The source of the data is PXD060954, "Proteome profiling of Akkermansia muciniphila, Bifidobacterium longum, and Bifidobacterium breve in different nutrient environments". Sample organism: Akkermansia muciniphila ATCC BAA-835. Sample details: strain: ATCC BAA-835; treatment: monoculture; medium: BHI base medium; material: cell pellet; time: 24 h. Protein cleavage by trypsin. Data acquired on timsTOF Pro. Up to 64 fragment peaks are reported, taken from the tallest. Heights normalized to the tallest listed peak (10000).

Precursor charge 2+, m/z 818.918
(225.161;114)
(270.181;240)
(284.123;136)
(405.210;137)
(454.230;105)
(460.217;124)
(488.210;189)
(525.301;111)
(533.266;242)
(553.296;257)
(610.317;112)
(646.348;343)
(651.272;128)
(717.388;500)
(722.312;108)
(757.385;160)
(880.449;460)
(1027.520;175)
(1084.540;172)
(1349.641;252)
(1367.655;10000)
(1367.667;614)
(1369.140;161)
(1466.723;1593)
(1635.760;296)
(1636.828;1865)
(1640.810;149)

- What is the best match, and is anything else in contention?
  VAVPDAGFYALQTER, probability 0.99

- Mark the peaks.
    270.181 b(3)
  284.123 int. PDA
  405.210 y(3)
  488.210 int. PDAGF
  525.301 a(6)
  533.266 y(4)
  553.296 b(6)
  610.317 b(7)
  646.348 y(5)
  651.272 int. PDAGFY
  717.388 y(6)
  757.385 b(8)
  880.449 y(7)
  1027.520 y(8)
  1084.540 y(9)
  1349.641 y(12)-H2O
  1367.655 y(12)
  1466.723 y(13)
  1636.828 precursor

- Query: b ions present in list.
  b3, b6, b7 and b8.

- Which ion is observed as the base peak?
  The ion y(12) accounts for m/z 1367.655: the last 12 residues (PDAGFYALQTER), charge 1+.

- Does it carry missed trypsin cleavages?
  No site was missed.